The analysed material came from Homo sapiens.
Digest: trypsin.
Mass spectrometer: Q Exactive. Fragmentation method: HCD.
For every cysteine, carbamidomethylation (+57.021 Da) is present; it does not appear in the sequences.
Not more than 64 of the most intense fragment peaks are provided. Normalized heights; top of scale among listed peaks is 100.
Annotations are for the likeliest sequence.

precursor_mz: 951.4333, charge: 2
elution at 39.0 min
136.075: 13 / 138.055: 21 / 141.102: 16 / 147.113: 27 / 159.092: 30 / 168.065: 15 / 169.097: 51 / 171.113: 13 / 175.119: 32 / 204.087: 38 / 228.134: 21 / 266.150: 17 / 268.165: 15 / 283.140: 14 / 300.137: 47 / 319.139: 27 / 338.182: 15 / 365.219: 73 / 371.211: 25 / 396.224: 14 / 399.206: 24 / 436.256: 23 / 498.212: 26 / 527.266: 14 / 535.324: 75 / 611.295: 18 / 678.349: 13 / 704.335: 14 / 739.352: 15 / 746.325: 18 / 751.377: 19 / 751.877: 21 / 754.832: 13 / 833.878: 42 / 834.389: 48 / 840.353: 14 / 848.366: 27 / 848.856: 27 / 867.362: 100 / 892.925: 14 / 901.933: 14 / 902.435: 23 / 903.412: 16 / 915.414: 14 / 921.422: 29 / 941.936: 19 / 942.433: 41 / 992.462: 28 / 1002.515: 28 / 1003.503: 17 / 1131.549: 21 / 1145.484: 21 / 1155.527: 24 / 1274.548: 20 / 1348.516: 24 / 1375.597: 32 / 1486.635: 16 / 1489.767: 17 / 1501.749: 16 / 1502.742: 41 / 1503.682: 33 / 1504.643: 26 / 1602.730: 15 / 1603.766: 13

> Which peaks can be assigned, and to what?
- b2, 169.097
- b3, 300.137
- prec-H2O 2+, 942.433
- y10, 1375.597
- y1, 175.119
- y3, 498.212
- a4, 371.211
- b4, 399.206
- y9, 1274.548
- y4, 611.295
- a2, 141.102
- y11-NH3, 1486.635
- y12, 1602.730
- y5, 739.352
- y2, 338.182
- b5, 527.266
- immonium Y, 136.075

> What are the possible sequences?
PAMVQTEDQYQLCYR
Posterior probability: 99%
Lower-ranked matches: nothing close

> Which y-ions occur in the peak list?
y1, y2, y3, y4, y5, y9, y10 and y12.